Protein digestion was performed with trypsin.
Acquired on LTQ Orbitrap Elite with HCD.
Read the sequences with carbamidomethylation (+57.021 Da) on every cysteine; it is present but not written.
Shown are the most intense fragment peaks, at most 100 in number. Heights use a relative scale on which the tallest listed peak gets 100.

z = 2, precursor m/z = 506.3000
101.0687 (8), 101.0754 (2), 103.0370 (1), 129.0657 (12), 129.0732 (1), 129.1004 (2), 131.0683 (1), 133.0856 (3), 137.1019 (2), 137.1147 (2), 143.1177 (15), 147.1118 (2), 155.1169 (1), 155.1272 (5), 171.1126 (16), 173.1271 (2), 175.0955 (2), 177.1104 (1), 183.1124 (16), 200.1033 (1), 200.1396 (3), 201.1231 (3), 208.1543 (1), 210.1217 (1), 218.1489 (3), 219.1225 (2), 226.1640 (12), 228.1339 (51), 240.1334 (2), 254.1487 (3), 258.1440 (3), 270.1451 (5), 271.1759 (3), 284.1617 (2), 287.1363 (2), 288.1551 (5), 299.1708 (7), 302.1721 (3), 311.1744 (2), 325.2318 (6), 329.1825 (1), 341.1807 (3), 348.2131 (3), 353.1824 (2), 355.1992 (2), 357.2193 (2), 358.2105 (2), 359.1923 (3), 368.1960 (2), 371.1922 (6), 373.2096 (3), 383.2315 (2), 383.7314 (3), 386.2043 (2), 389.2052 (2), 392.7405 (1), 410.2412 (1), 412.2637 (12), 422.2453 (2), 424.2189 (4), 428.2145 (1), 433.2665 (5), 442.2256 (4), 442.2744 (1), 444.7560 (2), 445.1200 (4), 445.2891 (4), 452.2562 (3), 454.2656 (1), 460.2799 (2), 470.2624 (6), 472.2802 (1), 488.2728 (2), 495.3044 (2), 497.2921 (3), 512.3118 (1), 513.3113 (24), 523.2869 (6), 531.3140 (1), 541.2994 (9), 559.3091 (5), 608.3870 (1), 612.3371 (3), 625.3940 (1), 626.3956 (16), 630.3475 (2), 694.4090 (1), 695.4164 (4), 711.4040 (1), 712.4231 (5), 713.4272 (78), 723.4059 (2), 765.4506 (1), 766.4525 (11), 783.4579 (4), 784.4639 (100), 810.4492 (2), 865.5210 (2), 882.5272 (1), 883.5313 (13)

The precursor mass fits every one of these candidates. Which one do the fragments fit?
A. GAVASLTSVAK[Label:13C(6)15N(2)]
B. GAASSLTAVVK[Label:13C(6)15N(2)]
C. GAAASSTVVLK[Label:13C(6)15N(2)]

A, i.e. GAVASLTSVAK[Label:13C(6)15N(2)].

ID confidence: 99%
Annotation: a_2 (101.07) | b_2 (129.07) | y_1-H2O (137.11) | AV-CO internal (143.12) | y_1 (155.13) | AV internal (171.11) | SL-CO internal (173.13) | SL-H2O internal (183.11) | a_3 (200.14) | SL internal (201.12) | y_2-H2O (208.15) | b_3-H2O (210.12) | y_2 (226.16) | b_3 (228.13) | VAS-H2O internal (240.13) | VAS internal (258.14) | TSV-H2O internal (270.15) | a_4 (271.18) | SLT-H2O internal (284.16) | TSV internal (288.16) | b_4 (299.17) | SLT internal (302.17) | y_3 (325.23) | AVAS internal (329.18) | y_7-H2O^2 (348.21) | y_7^2 (357.22) | a_5 (358.21) | TSVA internal (359.19) | b_5-H2O (368.20) | ASLT internal (373.21) | y_8-H2O^2 (383.73) | b_5 (386.20) | SLTS internal (389.21) | y_4 (412.26) | y_9-H2O^2 (433.27) | y_9^2 (442.27) | y_5-H2O (495.30) | precursor-H2O^2 (497.29) | y_5 (513.31) | y_6-H2O (608.39) | y_6 (626.40) | y_7-H2O (695.42) | y_7 (713.43) | y_8-H2O (766.45) | y_8 (784.46) | y_9-H2O (865.52) | y_9 (883.53)